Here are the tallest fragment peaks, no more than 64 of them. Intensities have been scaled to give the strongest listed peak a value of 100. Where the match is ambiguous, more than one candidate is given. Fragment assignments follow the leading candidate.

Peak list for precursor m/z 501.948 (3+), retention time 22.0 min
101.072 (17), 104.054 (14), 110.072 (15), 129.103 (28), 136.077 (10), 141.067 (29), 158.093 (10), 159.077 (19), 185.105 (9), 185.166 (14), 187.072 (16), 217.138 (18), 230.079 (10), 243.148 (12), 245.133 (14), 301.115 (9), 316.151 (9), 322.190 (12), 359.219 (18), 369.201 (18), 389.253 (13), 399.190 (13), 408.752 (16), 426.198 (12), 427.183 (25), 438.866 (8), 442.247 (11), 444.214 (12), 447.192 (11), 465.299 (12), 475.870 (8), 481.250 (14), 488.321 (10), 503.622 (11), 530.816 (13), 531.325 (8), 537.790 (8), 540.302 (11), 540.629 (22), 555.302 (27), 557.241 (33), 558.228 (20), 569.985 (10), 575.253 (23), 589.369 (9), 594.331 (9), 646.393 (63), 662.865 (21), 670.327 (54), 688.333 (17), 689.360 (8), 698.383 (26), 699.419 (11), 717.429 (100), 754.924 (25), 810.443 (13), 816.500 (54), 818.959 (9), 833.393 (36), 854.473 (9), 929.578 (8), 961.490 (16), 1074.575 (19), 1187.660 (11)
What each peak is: {"717.43": "y_7", "646.39": "y_6", "670.33": "b_6-H2O", "816.50": "y_8", "557.24": "b_5-H2O", "141.07": "int(GT-H2O)", "129.10": "y_1-H2O", "427.18": "b_4-NH3", "575.25": "b_5", "558.23": "b_5-NH3", "159.08": "int(GT)", "217.14": "int(LM-CO)", "359.22": "y_7(2+)", "101.07": "a_1", "688.33": "b_6", "408.75": "y_8(2+)", "104.05": "Imm-M", "245.13": "int(LM)", "530.82": "y_10(2+)", "389.25": "y_3", "465.30": "y_9(2+)", "444.21": "b_4", "243.15": "int(NK)", "426.20": "b_4-H2O", "699.42": "y_7-H2O", "447.19": "int(SDLM)", "488.32": "y_4", "589.37": "y_5", "316.15": "int(SDL)", "929.58": "y_9"}
Top candidate: QSDLMIVAGTVNKK
Probability correct: 0.99
Other contenders: none found
Chemical formula: C64H114N18O21S
Monoisotopic mass: 1502.8127 Da
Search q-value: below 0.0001
From protein: NADH-quinone oxidoreductase subunit B (nuoB, A0A4P6HM08)
Neutral mass: 1502.822 Da

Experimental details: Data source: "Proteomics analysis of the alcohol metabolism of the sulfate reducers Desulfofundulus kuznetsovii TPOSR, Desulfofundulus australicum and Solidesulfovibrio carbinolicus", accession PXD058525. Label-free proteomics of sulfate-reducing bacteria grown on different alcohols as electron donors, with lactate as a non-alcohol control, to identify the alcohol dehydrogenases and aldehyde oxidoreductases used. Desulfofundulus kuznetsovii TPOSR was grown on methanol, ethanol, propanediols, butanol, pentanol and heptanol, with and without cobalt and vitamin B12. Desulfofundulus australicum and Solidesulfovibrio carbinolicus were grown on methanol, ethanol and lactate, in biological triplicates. Recorded for this sample: material: cells; genotype: wild type; treatment: electron donor: ethanol; dose: 20 mM; medium: sulfate basal medium with cobalt and vitamin B12; time: mid-exponential phase. Digested with trypsin. MS/MS on Orbitrap Exploris 480, fragmentation by HCD.